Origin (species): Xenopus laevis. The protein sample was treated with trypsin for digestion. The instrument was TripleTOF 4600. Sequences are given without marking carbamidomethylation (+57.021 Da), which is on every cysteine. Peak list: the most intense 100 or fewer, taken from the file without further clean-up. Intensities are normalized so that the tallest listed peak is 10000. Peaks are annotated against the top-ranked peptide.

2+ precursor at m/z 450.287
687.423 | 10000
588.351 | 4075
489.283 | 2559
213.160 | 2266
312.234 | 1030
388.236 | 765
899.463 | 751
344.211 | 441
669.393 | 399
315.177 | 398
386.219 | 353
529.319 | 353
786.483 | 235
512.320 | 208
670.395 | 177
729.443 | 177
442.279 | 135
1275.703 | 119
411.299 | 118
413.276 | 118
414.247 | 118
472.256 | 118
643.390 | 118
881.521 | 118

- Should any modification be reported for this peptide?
  No.

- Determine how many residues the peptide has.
  It contains 9 residues.

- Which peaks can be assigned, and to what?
  388.236 = y4 | 489.283 = y5 +T | 588.351 = y6 +V | 687.423 = y7 +V | 344.211 = y7++ | 786.483 = y8 +V | 213.160 = b2 +IV | 312.234 = b3 +V | 411.299 = b4 +V | 472.256 = y5-NH3 | 669.393 = y7-H2O | 670.395 = y7-H2O isotope

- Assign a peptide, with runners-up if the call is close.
  IVVVTGGVR
Confidence: 0.99

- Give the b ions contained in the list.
  b2, b3 and b4.

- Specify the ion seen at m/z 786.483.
  m/z 786.483 corresponds to y8, i.e. the last 8 residues (VVVTGGVR), charge 1+.

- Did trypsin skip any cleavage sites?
  None present.